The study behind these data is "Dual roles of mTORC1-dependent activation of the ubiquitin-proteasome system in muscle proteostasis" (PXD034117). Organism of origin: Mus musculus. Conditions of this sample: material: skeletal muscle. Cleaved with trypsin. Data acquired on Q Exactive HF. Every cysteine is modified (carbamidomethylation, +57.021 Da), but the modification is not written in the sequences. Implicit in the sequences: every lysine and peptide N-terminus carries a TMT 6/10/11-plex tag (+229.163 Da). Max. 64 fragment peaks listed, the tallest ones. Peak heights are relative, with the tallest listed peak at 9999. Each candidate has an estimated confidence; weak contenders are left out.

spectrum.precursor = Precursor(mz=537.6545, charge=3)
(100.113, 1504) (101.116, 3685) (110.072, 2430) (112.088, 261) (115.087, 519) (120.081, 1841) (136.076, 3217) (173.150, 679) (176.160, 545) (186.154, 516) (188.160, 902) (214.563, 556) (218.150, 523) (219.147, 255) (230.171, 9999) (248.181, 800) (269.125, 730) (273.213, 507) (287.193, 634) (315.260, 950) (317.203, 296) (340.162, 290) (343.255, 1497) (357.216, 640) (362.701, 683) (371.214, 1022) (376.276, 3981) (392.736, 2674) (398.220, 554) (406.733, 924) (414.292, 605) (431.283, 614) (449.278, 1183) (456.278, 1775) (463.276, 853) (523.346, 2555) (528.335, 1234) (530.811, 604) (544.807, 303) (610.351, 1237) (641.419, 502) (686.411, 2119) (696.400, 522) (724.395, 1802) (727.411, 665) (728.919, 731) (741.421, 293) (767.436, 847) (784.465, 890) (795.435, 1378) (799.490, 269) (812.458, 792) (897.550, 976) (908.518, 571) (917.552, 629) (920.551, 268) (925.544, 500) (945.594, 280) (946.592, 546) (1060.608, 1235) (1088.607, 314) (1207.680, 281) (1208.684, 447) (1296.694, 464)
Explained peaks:
mz,ion
376.276,y1
523.346,y2
686.411,y3
799.490,y4
317.203,b1
741.421,b5
371.214,b5++
812.458,b6
406.733,b6++
925.544,b7
463.276,b7++
1088.607,b8
544.807,b8++
456.278,b2-NH3
610.351,b4-NH3
724.395,b5-NH3
362.701,b5-NH3++
795.435,b6-NH3
398.220,b6-NH3++
908.518,b7-NH3
784.465,a6
897.550,a7
1060.608,a8
269.125,internal-PGN
340.162,internal-PGNA
112.088,imm R-NH3
120.081,imm F
136.076,imm Y
230.171,whole tag
Sequence: SRPGNALYFK - 0.99
Modified residues: only the fixed ones; Share of listed intensity explained: 58%; Bonds covered: 6 of 9; From protein: Delta-sarcoglycan (Sgcd, P82347); Position in protein: 95-104; Organism: Mus musculus; Precursor neutral mass: 1609.942 Da; Stretches of unproven order: R2-N5